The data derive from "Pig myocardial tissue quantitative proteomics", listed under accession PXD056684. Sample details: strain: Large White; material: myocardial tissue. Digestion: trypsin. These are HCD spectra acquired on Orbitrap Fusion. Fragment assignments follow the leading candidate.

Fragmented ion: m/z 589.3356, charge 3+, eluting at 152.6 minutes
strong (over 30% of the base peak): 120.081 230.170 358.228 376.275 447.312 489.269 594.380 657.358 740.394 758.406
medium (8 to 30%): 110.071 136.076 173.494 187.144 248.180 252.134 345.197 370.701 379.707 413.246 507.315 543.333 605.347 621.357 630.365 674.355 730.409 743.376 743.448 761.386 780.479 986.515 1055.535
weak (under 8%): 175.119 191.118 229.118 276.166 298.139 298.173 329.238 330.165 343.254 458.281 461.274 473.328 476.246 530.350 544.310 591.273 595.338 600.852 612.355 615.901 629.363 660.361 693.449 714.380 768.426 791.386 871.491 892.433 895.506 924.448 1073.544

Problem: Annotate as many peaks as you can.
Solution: 376.275 [y1], 447.312 [y2], 594.380 [y3], 693.449 [y4], 780.479 [y5], 895.506 [y6], 358.228 [b1], 489.269 [b2], 657.358 [b4], 758.406 [b5], 871.491 [b6], 986.515 [b7], 1073.544 [b8], 630.365 [y10-18^2], 740.394 [b5-18], 1055.535 [b8-18], 461.274 [a2], 629.363 [a4], 730.409 [a5], 229.118 [int(ID)], 330.165 [int(TID)], 120.081 [Imm-F], 230.170 [whole tag]

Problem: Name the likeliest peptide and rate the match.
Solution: [TMT6plex]-QMPATIDSVFAK[TMT6plex], 99%
Likely also present: [TMT6plex]-VVDSLQTSLDAETR, 3+, precursor 588.32. Ions: 175.119 [y1], 276.166 [y2], 476.246 [y4], 543.333 [b3], 591.273 [y5], 743.448 [b5], 791.386 [y7], 892.433 [y8]